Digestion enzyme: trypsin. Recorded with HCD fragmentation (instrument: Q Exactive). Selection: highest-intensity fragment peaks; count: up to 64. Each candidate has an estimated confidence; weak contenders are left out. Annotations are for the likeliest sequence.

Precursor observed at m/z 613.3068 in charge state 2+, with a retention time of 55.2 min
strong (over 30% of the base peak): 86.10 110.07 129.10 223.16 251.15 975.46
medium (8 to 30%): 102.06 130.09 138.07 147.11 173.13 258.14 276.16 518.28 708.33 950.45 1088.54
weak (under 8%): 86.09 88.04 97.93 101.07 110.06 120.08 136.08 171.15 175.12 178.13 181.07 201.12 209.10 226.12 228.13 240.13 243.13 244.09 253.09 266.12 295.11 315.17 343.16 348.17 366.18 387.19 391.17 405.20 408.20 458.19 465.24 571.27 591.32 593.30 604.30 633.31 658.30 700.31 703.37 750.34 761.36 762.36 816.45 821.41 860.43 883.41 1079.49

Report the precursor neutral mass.
That works out to 1224.599 Da: (m/z − 1.00728) × 2.

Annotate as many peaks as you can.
[(147.11, "y1"), (276.16, "y2"), (405.20, "y3"), (518.28, "y4"), (633.31, "y5"), (761.36, "y6"), (860.43, "y7"), (975.46, "y8"), (1088.54, "y9"), (251.15, "b2"), (366.18, "b3"), (465.24, "b4"), (593.30, "b5"), (708.33, "b6"), (821.41, "b7"), (950.45, "b8"), (1079.49, "b9"), (129.10, "y1-18"), (130.09, "y1-17"), (258.14, "y2-18"), (387.19, "y3-18"), (348.17, "b3-18"), (223.16, "a2"), (604.30, "parent-18^2"), (228.13, "int(VQ)"), (243.13, "int(LE)"), (244.09, "int(QD)"), (343.16, "int(DVQ)"), (458.19, "int(DVQD)"), (86.10, "imm L/I"), (88.04, "imm D"), (101.07, "imm Q"), (102.06, "imm E"), (110.07, "imm H")]

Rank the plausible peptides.
HIDVQDLEEK
ID confidence: high